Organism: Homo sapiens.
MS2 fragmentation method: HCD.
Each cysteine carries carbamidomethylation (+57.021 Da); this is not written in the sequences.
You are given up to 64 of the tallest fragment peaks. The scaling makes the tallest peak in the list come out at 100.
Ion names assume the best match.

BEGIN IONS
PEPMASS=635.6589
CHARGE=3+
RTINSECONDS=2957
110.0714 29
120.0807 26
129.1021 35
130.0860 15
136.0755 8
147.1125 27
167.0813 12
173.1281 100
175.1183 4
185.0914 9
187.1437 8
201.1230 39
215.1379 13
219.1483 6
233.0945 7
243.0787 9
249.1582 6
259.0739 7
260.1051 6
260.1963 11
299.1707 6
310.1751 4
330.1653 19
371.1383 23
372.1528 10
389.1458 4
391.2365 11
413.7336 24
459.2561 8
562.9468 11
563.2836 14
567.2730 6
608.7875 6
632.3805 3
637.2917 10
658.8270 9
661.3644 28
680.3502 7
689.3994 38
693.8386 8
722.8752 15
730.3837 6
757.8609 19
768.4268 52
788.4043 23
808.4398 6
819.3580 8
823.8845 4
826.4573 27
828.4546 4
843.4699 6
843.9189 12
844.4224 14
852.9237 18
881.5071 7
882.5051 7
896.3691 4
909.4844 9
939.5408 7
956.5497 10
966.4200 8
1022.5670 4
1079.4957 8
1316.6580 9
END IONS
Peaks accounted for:
| m/z | ion |
|---|---|
| 147.1125 | y1 |
| 260.1963 | y2 |
| 391.2365 | y3 |
| 632.3805 | y5 |
| 689.3994 | y6 |
| 826.4573 | y7 |
| 413.7336 | y7++ |
| 939.5408 | y8 |
| 1316.6580 | y11 |
| 722.8752 | y12++ |
| 788.4043 | y13++ |
| 852.9237 | y14++ |
| 201.1230 | b2 |
| 330.1653 | b3 |
| 819.3580 | b7 |
| 966.4200 | b8 |
| 1079.4957 | b9 |
| 608.7875 | b10++ |
| 637.2917 | b11++ |
| 693.8386 | b12++ |
| 757.8609 | b13++ |
| 129.1021 | y1-H2O |
| 130.0860 | y1-NH3 |
| 843.9189 | y14-H2O++ |
| 173.1281 | a2 |
| 260.1051 | int(QM) |
| 299.1707 | int(GLQ) |
| 110.0714 | immonium H |
| 120.0807 | immonium F |
| 844.4224 | y14-H2O++ 13C |
Sequence: SLEMKDDFLHGLQMLK
Confidence: 0.99
Mods: none | Calculated monoisotopic mass: 1903.9536 Da | Matched intensity: 64% | Protein match: Protein O-mannose kinase (POMK, Q9H5K3) | Protein's organism: Homo sapiens | Precursor neutral mass: 1903.955 Da | Residues whose order the peaks leave open: S1-L2